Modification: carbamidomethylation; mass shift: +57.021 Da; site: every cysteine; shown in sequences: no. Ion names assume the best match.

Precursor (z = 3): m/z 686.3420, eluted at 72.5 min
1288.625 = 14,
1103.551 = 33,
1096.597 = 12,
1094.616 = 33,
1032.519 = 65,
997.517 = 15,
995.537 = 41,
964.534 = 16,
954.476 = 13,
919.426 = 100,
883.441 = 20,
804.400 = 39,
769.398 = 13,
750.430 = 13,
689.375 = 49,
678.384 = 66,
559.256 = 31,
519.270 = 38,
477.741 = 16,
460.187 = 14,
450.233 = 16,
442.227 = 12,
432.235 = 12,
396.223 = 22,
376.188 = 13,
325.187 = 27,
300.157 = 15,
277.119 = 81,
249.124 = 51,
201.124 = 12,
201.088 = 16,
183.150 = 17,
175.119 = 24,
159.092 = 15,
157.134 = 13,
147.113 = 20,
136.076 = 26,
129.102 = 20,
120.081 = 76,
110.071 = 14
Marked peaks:
ion	m/z
y1+ +R	175.119
y3+ +WA	432.235
y4+ +S	519.270
y6+ +GL	689.375
y7+ +D	804.400
y8+ +D	919.426
y9+ +L	1032.519
y10+ +A	1103.551
y12+ +NA	1288.625
b2+ +EA	201.088
b3+ +V	300.157
b4+ +C	460.187
b5+ +V	559.256
b7+ +PI	769.398
b8+ +N	883.441
b9+ +A	954.476
int LS	201.124
int PIN	325.187
int PINA	396.223
Imm-W	159.092
Peptide matches: {"EAVCVPINAALDDGLSWAR": 0.98}
Modified residues: only the fixed ones
Elemental formula: C89H141N25O29S
Share of listed intensity explained: 50%
Bonds covered: 14 of 18
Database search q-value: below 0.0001

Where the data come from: Sample organism: Scophthalmus maximus. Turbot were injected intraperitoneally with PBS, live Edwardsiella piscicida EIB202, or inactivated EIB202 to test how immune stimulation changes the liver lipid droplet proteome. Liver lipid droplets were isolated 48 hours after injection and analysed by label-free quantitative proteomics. Sample details: material: liver lipid droplets; time: 48 hours post-injection; treatment: PBS injection (control). The peptides come from proteins digested with trypsin. For these measurements the instrument was Q Exactive HF and fragmentation was done by HCD.